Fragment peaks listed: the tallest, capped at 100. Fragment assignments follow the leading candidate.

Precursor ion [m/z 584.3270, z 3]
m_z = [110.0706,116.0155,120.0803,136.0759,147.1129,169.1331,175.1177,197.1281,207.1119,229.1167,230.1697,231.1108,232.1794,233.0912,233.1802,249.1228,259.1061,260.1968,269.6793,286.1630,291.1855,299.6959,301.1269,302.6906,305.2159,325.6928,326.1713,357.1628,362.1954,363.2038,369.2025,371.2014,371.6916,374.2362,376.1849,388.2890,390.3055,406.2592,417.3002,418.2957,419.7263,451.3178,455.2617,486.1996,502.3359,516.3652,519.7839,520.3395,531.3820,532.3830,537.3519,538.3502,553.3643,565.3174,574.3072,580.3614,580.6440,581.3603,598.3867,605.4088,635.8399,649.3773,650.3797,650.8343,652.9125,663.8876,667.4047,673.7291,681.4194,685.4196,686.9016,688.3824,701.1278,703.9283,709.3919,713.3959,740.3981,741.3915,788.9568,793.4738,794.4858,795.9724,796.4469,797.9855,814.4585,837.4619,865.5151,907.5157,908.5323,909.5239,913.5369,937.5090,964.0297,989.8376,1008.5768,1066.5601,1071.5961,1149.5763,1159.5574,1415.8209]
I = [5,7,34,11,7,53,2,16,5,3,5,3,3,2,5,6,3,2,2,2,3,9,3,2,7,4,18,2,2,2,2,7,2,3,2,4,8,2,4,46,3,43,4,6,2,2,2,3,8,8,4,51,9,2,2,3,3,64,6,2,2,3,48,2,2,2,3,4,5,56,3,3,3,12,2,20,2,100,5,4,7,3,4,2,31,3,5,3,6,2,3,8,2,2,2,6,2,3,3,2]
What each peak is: {"451.3178": "y1 +K[+304.2071]", "538.3502": "y2 +S", "269.6793": "y2++", "685.4196": "y3 +F", "814.4585": "y4 +E", "913.5369": "y5 +V", "418.2957": "b1 +[+304.2071]-L", "581.3603": "b2 +Y", "741.3915": "b3 +C[+57.0215]", "937.5090": "b5 +PV", "1066.5601": "b6 +E", "520.3395": "y2-H2O", "667.4047": "y3-H2O", "796.4469": "y4-H2O", "390.3055": "a1", "553.3643": "a2", "713.3959": "a3", "169.1331": "int PV-CO", "197.1281": "int PV", "229.1167": "int VE", "326.1713": "int PVE", "376.1849": "int VEF", "486.1996": "int C[+57.0215]PVE", "120.0803": "Imm-F", "136.0759": "Imm-Y", "305.2159": "intact tag"}
Rank 1: [+304.2071]-LYC[+57.0215]PVEFSK[+304.2071] (0.99)
Mods: a TMTpro tag on the N-terminus, carbamidomethylation on C3 and a TMTpro tag on K9 | Intensity explained: 66% | Bond coverage: 8 of 8 | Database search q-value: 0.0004 | From protein: Spermine synthase (SMS, P52788) | Protein positions: 335-343 | Neutral mass: 1749.959 Da | Stretches of unproven order: none

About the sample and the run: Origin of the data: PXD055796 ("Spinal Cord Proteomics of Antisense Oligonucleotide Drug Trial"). The sample was obtained from Homo sapiens. Sample details: run type: fraction series; material: spinal cord tissue; extract: high-pH reversed-phase peptide fraction; fraction: 23. Protease for the digest: trypsin. Spectra were acquired by HCD fragmentation; the instrument was Orbitrap Astral.